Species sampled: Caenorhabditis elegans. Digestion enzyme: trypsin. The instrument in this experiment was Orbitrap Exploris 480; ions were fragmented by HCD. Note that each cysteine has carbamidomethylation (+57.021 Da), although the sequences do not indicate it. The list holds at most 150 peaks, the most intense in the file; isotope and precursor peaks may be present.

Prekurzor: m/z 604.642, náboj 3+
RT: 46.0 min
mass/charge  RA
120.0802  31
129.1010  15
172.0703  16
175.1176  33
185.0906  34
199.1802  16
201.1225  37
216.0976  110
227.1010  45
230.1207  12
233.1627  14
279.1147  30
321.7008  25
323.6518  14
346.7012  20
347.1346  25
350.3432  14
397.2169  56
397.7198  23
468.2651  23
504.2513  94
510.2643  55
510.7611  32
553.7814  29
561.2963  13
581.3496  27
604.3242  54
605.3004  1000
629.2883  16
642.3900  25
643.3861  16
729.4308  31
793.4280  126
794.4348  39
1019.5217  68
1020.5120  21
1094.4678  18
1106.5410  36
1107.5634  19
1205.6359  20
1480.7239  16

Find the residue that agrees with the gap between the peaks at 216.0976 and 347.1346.
Between the peaks lies a gap of 131.0370, matching methionine (M), for which the residue mass is 131.0405.

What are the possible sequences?
  TNMFIVSPEPDLGVHR	secure, 99%

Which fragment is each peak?
175.1176  y1
468.2651  y4
581.3496  y5
793.4280  y7
397.2169  y7 2+
1019.5217  y9
510.2643  y9 2+
1106.5410  y10
553.7814  y10 2+
216.0976  b2
347.1346  b3
185.0906  internal SP
227.1010  internal PE
279.1147  internal MF
120.0802  F immonium
397.7198  y7 2+ iso1
510.7611  y9 2+ iso1
794.4348  y7 iso1

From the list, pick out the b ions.
b2 and b3.